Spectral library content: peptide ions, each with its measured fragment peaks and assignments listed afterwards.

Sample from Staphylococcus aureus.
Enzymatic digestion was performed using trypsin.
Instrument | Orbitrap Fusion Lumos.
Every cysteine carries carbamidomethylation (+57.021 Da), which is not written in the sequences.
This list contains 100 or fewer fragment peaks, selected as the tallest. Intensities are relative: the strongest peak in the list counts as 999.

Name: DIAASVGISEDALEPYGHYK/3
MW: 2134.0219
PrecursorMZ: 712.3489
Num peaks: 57
115.09 67
120.08 56
132.16 46
136.08 55 immonium Y
143.12 440
146.09 45
147.11 60 y1+
153.72 44
156.10 47
159.11 54
166.09 79
171.11 177
201.10 92
201.12 999 a2+
226.12 89
228.13 54
229.12 356 b2+
253.12 207
266.42 57
286.14 201
300.15 193 b3+
315.17 71 int(ASVG)
380.20 105
441.19 88
447.23 86 y3+
504.26 96 y4+
539.29 73 b6-H2O+
567.28 198
599.76 112
608.28 81
617.28 464
663.32 190
696.32 82 y12-NH3++
741.34 153
746.37 124
759.40 395
764.37 886 y6+
781.38 123
795.38 119
863.36 117
875.41 123 y7-H2O+
893.41 420 y7+
908.52 118
947.48 110
956.42 136
1006.49 108 y8+
1008.44 351
1019.44 149
1075.49 101
1077.54 146 y9+
1106.49 343
1128.56 170
1136.48 136
1219.56 168
1233.55 889
1334.61 153
1408.64 763 y12+
Reliability: 99%

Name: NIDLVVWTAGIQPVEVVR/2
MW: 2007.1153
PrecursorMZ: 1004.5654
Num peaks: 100
149.30 20
169.13 62
172.07 19
175.12 65 y1+
197.13 72
201.12 64
217.13 67
226.12 22
229.12 89
245.13 56
246.16 19
287.10 85
296.20 28
299.10 26
317.17 34
328.19 61 int(DLV)
341.15 75
342.20 22 int(IDL)
344.14 256
358.17 39
359.24 25
374.17 68
386.17 38
398.17 29
429.23 37
443.21 48
457.23 164
511.27 22
512.20 19
528.30 33
542.29 22
543.36 187
556.30 129
568.27 26
581.28 20
584.24 21
592.34 20
611.27 22
625.28 50
652.34 20
655.37 33
658.39 72
680.35 24
681.38 20
698.42 142 y6+
699.27 71
710.34 27
724.35 45
768.29 24
787.43 94
793.43 31
795.39 76
808.47 20 y7-H2O+
809.45 47 y7-NH3+
823.42 38
825.43 20
826.48 153 y7+
841.44 24
882.34 23
883.33 24
888.48 303
894.45 45
900.35 102
908.47 62
912.35 38
916.37 30
939.56 44 y8+
940.55 23
987.55 321
993.52 66
996.58 388 y9+
1007.53 50
1067.62 257 y10+
1069.61 23
1079.53 22
1086.61 45
1106.60 70
1162.59 59
1168.67 396 y11+
1178.60 29
1183.67 999
1273.51 23
1293.63 67
1294.66 76
1295.68 42
1305.63 38
1312.71 155
1337.73 22 y12-NH3+
1354.75 652 y12+
1364.68 26
1392.69 168
1404.70 47
1453.82 474 y13+
1459.76 42
1491.76 187
1493.76 20
1503.77 46
1552.88 79 y14+
1556.83 270
1872.93 19
Reliability: 99%

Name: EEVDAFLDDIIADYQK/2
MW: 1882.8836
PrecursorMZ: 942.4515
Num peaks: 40
110.77 78
111.08 67
114.86 86
120.08 193 immonium F
128.47 81
129.10 90 y1-H2O+
133.48 88
134.42 85
136.07 196 immonium Y
147.11 96 y1+
149.31 347
149.32 137
162.12 100
181.10 99
201.12 151
215.10 315 int(VD)
231.10 325 a2+
235.11 128
241.08 205 b2-H2O+
258.14 220 y2-NH3+
259.09 718 b2+
286.14 250 int(VDA)
340.15 142 b3-H2O+
344.14 199 int(EVD)
438.23 322 y3+
455.18 371 b4-H2O+
526.22 194
553.26 313 y4+
604.30 177
624.30 466 y5+
737.39 362 y6+
806.38 178
850.47 192 y7+
919.22 202
965.49 237 y8+
1080.53 527 y9+
1081.52 271
1193.60 999 y10+
1340.70 292
1341.69 344
Reliability: 99%

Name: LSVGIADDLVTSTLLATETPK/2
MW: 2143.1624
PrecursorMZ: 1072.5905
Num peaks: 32
110.07 83
119.79 62
120.08 88
133.06 73
169.10 86
195.73 83
201.12 106 b2+
215.14 130 int(TL)
228.14 104
244.17 138 y2+
287.03 92
329.22 124 a4+
339.20 135 b4-H2O+
357.22 216 b4+
509.19 128
575.31 279 y5+
646.35 185 y6+
825.42 134
865.41 223
971.52 225
973.55 226 y9+
978.50 174
994.49 160
1043.59 181
1060.59 288 y10+
1161.63 999 y11+
1260.72 350 y12+
1362.69 171
1603.83 230 y15+
1604.89 253
1674.88 436 y16+
1921.97 267
Reliability: 99%

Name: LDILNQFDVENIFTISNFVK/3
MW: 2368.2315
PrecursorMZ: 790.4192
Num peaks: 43
120.08 201 immonium F
129.10 28 y1-H2O+
136.08 63
147.11 56 y1+
201.12 76 a2+
226.08 84 int(EN-H2O)
228.13 77 int(LN)
229.12 61 b2+
243.11 104 int(NQ)
244.09 64 int(EN)
263.79 43
328.37 52
342.20 205 b3+
349.15 62 int(SNF)
393.25 99 y3+
448.22 56 int(SNFV)
462.23 55
488.18 59
505.20 71 int(NQFD)
507.29 140 y4+
535.30 59
584.30 71
594.32 350 y5+
604.76 56
674.77 70
697.39 142 b6+
707.41 219 y6+
722.31 211
747.98 72
808.45 566 y7+
835.39 155
836.42 73
885.40 133
926.37 81
928.45 77
938.51 75
955.52 999 y8+
959.49 99 b8+
963.46 141
999.48 99
1074.50 123
1091.52 245
1182.62 109
Reliability: 99%

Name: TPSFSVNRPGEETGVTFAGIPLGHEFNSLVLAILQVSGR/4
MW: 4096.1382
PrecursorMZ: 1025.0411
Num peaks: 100
120.08 38 immonium F
171.11 110 a2+
175.12 25 y1+
199.11 79 b2+
268.13 43 b3-H2O+
286.14 32 b3+
319.17 50 y3+
377.23 24
405.22 47
415.20 27 b4-H2O+
418.24 77 y4+
433.21 25 b4+
463.27 25
534.27 55 int(PLGHE)
546.30 192 y5+
601.31 28 b6-H2O+
659.39 279 y6+
721.35 29 b14-H2O++
772.47 235 y7+
788.41 27
795.38 46
843.51 348 y8+
869.42 25
882.42 75
884.43 32
889.45 93 b8+
894.94 30 b17-H2O++
917.44 34
930.96 24 b18-NH3++
939.46 61 b18++
956.60 403 y9+
958.96 27 b19-H2O++
959.47 40
977.49 51
978.48 39
990.53 25
995.51 47
996.50 26
1016.55 34
1055.66 220 y10+
1094.57 96
1103.61 50
1147.64 33
1168.75 86 y11+
1172.59 25 b11+
1192.60 24
1207.65 32
1219.67 50
1220.19 47
1255.78 121 y12+
1270.22 82 y24++
1271.69 44
1273.62 24 a12+
1278.69 30
1295.03 27
1301.61 40 b12+
1301.66 44
1357.66 37
1358.66 75
1369.82 136 y13+
1402.67 38 b13+
1429.70 43
1456.25 26
1456.73 39
1457.71 41
1459.70 232 b14+
1465.25 28
1465.72 34
1504.82 24
1513.75 26
1516.90 261 y14+
1518.89 43
1530.77 103 a15+
1540.73 62 b15-H2O+
1558.76 253 b15+
1572.81 40
1614.87 32
1615.82 47
1641.79 202 b16-H2O+
1645.94 196 y15+
1659.81 135 b16+
1782.98 30 y16+
1783.00 95
1806.87 50 b17+
1839.01 73
1848.93 33
1849.91 27
1934.94 137 b19+
2033.13 123 y19-NH3+
2048.05 77
2050.15 999 y19+
2220.26 139 y21+
2291.30 192 y22+
2911.43 128 b28-H2O+
3024.51 87 b29-H2O+
3041.51 158
3141.59 173 b30+
3325.74 67 b32+
3664.96 208 y35+
3898.07 346
Reliability: 99%